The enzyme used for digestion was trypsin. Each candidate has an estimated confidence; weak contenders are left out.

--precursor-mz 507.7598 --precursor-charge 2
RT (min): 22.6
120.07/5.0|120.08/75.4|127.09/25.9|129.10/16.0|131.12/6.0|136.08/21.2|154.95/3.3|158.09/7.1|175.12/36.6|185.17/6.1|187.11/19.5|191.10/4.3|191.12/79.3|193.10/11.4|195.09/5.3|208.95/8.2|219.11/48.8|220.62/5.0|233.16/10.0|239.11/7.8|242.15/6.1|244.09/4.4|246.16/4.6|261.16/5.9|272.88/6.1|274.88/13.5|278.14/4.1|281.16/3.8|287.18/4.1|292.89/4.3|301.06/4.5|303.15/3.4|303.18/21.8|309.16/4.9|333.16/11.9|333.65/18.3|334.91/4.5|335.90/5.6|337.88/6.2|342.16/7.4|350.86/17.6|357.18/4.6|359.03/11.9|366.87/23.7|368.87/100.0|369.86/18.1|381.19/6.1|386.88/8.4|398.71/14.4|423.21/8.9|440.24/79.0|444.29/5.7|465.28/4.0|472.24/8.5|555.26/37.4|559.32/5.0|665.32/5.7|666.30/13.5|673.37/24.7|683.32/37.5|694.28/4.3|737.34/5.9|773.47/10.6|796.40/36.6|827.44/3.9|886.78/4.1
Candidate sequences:
#1 AFLQDHGAR (confidence 0.99)
Modifications: none | Calculated mass: 1013.5043 Da | Precursor error: +0.8 ppm | Cleavages seen: 8 of 8 | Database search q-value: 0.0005 | Source protein: Cullin-5 (PTSG_08035, F2UHT5) | Organism: Salpingoeca rosetta | Measured neutral mass: 1013.505 Da | Order not fixed by the main ion series: none
Annotated peaks:
imm. F	120.08
y1-NH3+	158.09
y1+	175.12
a2+	191.12
HG internal	195.09
b2+	219.11
y4++	220.62
FL-CO internal	233.16
LQ internal	242.15
QD internal	244.09
y2+	246.16
FL internal	261.16
y5++	278.14
y3+	303.18
y6-H2O++	333.16
y6-NH3++	333.65
y6++	342.16
y7++	398.71
y4-NH3+	423.21
y4+	440.24
y8++	472.24
y5+	555.26
y6-H2O+	665.32
y6-NH3+	666.30
y6+	683.32
y7+	796.40